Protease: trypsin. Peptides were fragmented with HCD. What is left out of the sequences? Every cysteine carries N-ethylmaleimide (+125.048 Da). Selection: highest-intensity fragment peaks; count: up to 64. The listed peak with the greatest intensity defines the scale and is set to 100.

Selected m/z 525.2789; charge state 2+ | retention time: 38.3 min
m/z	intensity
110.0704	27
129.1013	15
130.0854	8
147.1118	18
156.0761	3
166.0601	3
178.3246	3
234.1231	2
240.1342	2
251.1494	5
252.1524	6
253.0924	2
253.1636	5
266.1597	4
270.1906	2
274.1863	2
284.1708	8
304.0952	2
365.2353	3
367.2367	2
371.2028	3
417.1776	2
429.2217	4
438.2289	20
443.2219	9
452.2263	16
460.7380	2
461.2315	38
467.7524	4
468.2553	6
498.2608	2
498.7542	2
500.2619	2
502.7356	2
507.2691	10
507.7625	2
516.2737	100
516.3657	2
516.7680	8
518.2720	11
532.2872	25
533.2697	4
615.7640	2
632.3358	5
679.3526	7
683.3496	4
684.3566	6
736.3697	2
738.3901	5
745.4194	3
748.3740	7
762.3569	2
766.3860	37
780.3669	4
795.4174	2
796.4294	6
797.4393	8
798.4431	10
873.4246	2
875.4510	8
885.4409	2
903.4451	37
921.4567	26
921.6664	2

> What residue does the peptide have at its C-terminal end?
Residue: lysine (K).

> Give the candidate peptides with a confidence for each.
LRFDFSHK
Confidence: high
Lower-ranked matches: none close

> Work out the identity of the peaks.
110.0704 → Imm-H
129.1013 → y1-H2O
130.0854 → y1-NH3
147.1118 → y1
253.1636 → b2-NH3
266.1597 → y2-H2O
270.1906 → b2
284.1708 → y2
371.2028 → y3
443.2219 → b7-H2O++
452.2263 → b7++
500.2619 → y4-H2O
516.2737 → precursor-H2O++
516.7680 → precursor-NH3++
518.2720 → y4
532.2872 → b4
679.3526 → b5
738.3901 → a6
748.3740 → b6-H2O
762.3569 → y6-H2O
766.3860 → b6
780.3669 → y6
875.4510 → a7
885.4409 → b7-H2O
903.4451 → b7

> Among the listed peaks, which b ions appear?
b2, b4, b5, b6 and b7.